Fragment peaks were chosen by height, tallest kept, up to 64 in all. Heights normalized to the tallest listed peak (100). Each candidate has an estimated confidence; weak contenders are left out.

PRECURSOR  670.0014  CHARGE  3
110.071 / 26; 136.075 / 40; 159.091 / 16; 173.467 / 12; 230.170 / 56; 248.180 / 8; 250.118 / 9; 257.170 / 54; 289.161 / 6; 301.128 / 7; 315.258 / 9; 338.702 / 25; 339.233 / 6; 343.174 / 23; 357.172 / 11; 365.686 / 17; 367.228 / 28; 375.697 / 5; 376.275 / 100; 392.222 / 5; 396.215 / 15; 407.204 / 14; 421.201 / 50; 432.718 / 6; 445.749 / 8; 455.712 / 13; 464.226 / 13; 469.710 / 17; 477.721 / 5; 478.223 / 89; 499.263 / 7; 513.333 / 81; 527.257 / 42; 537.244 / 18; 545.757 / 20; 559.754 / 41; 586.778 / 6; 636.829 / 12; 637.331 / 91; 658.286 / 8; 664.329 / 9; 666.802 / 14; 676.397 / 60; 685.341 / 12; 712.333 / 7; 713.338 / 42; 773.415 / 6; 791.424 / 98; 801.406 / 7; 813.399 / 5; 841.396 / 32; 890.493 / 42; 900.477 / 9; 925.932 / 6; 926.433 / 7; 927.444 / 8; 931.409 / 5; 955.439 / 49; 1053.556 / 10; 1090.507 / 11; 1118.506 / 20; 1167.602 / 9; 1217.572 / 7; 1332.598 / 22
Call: [TMT6plex]-HC[Carbamidomethyl]WQNYVDYHK[TMT6plex] - 99%
Share of listed intensity explained: 78% | Bonds covered: 10 of 10 | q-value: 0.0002 | Order taken from the database: none
Assigned peaks: y(1) 376.28, y(2) 513.33, y(2)^2 257.17, y(3) 676.40, y(3)^2 338.70, y(4) 791.42, y(4)^2 396.22, y(5) 890.49, y(5)^2 445.75, y(6) 1053.56, y(7) 1167.60, b(1) 367.23, b(2) 527.26, b(3) 713.34, b(3)^2 357.17, b(4) 841.40, b(4)^2 421.20, b(5) 955.44, b(5)^2 478.22, b(6) 1118.51, b(6)^2 559.75, b(7) 1217.57, b(8) 1332.60, b(8)^2 666.80, y(4)-H2O 773.42, b(5)-NH3^2 469.71, b(8)-NH3^2 658.29, a(1) 339.23, a(2) 499.26, a(3) 685.34, a(4) 813.40, a(5) 927.44, a(6) 1090.51, p-NH3^3 664.33, YH internal 301.13, immonium H 110.07, immonium Y 136.08, immonium W 159.09, intact tag 230.17

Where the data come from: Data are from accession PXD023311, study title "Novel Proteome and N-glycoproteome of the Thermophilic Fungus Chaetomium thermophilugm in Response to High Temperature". Organism(s): Thermochaetoides thermophila. Proteins were proteolysed with trypsin. MS instrument: Q Exactive Plus | fragmentation: HCD.